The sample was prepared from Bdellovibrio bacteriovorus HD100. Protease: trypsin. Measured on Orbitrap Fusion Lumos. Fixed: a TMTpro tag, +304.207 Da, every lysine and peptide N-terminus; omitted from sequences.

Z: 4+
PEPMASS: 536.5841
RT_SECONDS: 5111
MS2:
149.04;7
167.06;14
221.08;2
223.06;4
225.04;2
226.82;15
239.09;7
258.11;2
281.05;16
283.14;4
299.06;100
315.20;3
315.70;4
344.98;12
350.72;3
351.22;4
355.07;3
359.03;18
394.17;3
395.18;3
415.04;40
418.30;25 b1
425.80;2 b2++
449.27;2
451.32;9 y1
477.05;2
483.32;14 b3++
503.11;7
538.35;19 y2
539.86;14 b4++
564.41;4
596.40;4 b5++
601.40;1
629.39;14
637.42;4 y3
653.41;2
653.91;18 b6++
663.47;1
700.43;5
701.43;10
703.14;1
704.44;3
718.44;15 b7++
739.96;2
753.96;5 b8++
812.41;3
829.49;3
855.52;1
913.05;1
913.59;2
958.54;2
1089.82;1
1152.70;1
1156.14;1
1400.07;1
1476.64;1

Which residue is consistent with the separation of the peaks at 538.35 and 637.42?
The observed gap, 99.07, agrees with the residue mass of valine (V), 99.07.

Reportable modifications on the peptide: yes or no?
None.

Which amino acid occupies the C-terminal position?
K (lysine).

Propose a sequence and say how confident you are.
LKDLIDEAVSK 99%

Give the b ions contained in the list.
b1, b2, b3, b4, b5, b6, b7 and b8.